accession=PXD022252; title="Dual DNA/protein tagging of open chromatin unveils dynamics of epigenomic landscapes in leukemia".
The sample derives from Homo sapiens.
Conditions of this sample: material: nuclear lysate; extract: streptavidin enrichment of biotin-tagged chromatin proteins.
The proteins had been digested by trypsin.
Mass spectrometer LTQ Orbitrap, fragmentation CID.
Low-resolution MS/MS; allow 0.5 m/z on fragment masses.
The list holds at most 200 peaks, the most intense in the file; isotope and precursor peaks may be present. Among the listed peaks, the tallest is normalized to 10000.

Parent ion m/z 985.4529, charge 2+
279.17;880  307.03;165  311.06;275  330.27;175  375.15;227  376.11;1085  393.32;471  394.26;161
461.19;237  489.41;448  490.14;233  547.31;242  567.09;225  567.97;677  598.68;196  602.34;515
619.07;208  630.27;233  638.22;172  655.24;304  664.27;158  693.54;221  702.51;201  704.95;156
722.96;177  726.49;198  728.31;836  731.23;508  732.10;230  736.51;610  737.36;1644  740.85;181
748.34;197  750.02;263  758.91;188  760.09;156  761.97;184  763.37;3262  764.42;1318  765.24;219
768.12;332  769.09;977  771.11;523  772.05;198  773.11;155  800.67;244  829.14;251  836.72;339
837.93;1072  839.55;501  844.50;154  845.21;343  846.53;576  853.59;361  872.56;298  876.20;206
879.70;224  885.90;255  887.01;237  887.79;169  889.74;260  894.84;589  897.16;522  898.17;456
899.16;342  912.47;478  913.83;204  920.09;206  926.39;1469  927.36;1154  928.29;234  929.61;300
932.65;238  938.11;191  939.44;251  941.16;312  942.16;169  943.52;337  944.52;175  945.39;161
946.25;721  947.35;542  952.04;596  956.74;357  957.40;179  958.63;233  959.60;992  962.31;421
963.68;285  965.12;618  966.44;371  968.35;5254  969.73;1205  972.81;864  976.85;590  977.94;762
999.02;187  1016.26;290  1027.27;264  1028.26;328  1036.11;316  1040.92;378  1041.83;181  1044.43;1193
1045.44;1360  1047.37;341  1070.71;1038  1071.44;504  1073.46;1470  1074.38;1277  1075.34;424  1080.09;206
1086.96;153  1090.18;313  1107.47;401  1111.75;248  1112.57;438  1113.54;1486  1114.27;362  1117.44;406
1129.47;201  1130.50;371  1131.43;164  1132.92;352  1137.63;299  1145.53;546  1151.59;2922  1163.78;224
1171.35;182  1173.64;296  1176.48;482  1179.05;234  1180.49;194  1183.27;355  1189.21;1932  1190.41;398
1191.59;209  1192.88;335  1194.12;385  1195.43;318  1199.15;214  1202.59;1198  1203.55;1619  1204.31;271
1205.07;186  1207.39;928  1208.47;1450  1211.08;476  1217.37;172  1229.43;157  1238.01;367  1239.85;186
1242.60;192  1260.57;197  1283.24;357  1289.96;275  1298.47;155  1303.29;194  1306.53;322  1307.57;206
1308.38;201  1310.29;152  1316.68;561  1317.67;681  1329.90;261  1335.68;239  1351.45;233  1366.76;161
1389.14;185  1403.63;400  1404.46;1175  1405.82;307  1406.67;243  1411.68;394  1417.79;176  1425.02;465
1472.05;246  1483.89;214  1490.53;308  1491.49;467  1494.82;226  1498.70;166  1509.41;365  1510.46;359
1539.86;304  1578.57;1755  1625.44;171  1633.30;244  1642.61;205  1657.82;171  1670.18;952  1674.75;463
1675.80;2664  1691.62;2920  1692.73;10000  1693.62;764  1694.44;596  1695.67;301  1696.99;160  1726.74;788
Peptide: [TMT6plex]-VGDYVYFENSSSNPY (firm)
Formula: C87[13C]4H125N18[15N]O30 | Monoisotopic mass: 1968.8944 Da | Error: -1.6 ppm | Cleavages seen: 7 of 14 | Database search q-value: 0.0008 | Precursor neutral mass: 1968.891 Da | Order not shown by the fragments: V1-Y4, N9-S10, S11-N13, P14-Y15
Ion assignments: 279.17 = y2, 375.15 = y3-H2O, 376.11 = y3-NH3, 567.09 = y5, 763.37 = b5, 764.42 = b5 iso1, 926.39 = b6, 1044.43 = y9, 1073.46 = b7, 1202.59 = b8, 1207.39 = y10, 1306.53 = y11, 1307.57 = y11 iso1, 1403.63 = b10, 1674.75 = b13-NH3, 1691.62 = b13